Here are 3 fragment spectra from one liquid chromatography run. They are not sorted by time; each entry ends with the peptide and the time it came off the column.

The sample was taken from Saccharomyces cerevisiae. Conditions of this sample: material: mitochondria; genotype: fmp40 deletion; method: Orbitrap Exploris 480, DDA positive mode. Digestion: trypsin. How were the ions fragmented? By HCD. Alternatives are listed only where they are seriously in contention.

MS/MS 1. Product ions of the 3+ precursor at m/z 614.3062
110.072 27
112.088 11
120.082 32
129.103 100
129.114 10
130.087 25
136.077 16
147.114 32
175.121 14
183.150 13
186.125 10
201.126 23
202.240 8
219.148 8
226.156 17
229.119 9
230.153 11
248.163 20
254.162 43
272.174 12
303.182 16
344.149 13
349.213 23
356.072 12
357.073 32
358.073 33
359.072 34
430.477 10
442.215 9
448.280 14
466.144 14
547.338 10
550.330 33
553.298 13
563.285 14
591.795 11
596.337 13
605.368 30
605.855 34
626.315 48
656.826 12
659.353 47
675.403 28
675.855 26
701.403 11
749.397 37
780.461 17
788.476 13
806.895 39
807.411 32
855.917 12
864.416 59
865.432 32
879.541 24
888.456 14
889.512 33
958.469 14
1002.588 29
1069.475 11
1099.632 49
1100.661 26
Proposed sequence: IDDFVHRPSN[Deamidated]NLEQR, probability 98%
Explained peaks:
110.072 27 Imm-H
112.088 11 Imm-R-17
120.082 32 Imm-F
129.103 100 ?
129.114 10 Imm-R
130.087 25 ?
136.077 16 ?
147.114 32 ?
175.121 14 y1
183.150 13 ?
186.125 10 ?
201.126 23 a2
202.240 8 ?
219.148 8 ?
226.156 17 ?
229.119 9 b2
230.153 11 ?
248.163 20 ?
254.162 43 ?
272.174 12 ?
303.182 16 y2
344.149 13 b3
349.213 23 ?
356.072 12 ?
357.073 32 ?
358.073 33 ?
359.072 34 ?
430.477 10 ?
442.215 9 ?
448.280 14 ?
466.144 14 ?
547.338 10 ?
550.330 33 ?
553.298 13 ?
563.285 14 ?
591.795 11 b10^2
596.337 13 ?
605.368 30 ?
605.855 34 ?
626.315 48 y10^2
656.826 12 ?
659.353 47 y5
675.403 28 ?
675.855 26 y11^2
701.403 11 ?
749.397 37 y12^2
780.461 17 ?
788.476 13 ?
806.895 39 y13^2
807.411 32 ?
855.917 12 y14-17^2
864.416 59 y14^2
865.432 32 b7-18
879.541 24 ?
888.456 14 ?
889.512 33 ?
958.469 14 y8
1002.588 29 ?
1069.475 11 ?
1099.632 49 ?
1100.661 26 ?
Retention time: 23.3 min

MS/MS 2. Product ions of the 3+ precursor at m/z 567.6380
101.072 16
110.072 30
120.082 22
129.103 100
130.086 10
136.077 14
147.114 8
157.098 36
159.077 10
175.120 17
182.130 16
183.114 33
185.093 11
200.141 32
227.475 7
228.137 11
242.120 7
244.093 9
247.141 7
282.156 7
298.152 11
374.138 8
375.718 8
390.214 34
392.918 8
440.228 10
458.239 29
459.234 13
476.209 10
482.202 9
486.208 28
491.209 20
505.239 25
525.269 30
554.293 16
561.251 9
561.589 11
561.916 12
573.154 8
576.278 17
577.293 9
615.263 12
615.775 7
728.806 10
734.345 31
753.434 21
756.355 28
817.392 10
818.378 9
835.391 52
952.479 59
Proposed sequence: AKPLTQNITGTAN[Deamidated]TNR, probability 90% or AKPLTQNITGTANTN[Deamidated]R, probability 10%
Explained peaks (top candidate):
101.072 16 Imm-Q
110.072 30 ?
120.082 22 ?
129.103 100 ?
130.086 10 ?
136.077 14 ?
147.114 8 ?
157.098 36 ?
159.077 10 ?
175.120 17 y1
182.130 16 b2-18
183.114 33 b2-17
185.093 11 ?
200.141 32 b2
227.475 7 ?
228.137 11 ?
242.120 7 ?
244.093 9 ?
247.141 7 ?
282.156 7 ?
298.152 11 ?
374.138 8 ?
375.718 8 ?
390.214 34 y3
392.918 8 ?
440.228 10 ?
458.239 29 ?
459.234 13 ?
476.209 10 ?
482.202 9 ?
486.208 28 ?
491.209 20 ?
505.239 25 y4
525.269 30 ?
554.293 16 internal PLTQN
561.251 9 ?
561.589 11 ?
561.916 12 ?
573.154 8 ?
576.278 17 y5
577.293 9 ?
615.263 12 ?
615.775 7 ?
728.806 10 ?
734.345 31 y7
753.434 21 b7
756.355 28 ?
817.392 10 y8-18
818.378 9 y8-17
835.391 52 y8
952.479 59 ?
Retention time: 16.1 min

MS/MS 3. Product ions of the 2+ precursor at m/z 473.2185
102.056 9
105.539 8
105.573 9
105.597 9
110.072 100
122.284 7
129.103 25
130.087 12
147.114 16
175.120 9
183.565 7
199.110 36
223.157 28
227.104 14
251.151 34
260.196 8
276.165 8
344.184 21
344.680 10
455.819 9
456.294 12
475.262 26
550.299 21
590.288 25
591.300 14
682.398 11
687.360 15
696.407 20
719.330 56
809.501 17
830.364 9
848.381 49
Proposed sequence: PEEDAQTR, probability 99%
Explained peaks:
102.056 9 Imm-E
105.539 8 ?
105.573 9 ?
105.597 9 ?
110.072 100 ?
122.284 7 ?
129.103 25 ?
130.087 12 ?
147.114 16 ?
175.120 9 y1
183.565 7 ?
199.110 36 a2
223.157 28 ?
227.104 14 b2
251.151 34 ?
260.196 8 ?
276.165 8 y2
344.184 21 ?
344.680 10 ?
455.819 9 ?
456.294 12 ?
475.262 26 y4
550.299 21 ?
590.288 25 y5
591.300 14 ?
682.398 11 ?
687.360 15 ?
696.407 20 ?
719.330 56 y6
809.501 17 ?
830.364 9 y7-18
848.381 49 y7
Retention time: 8.6 min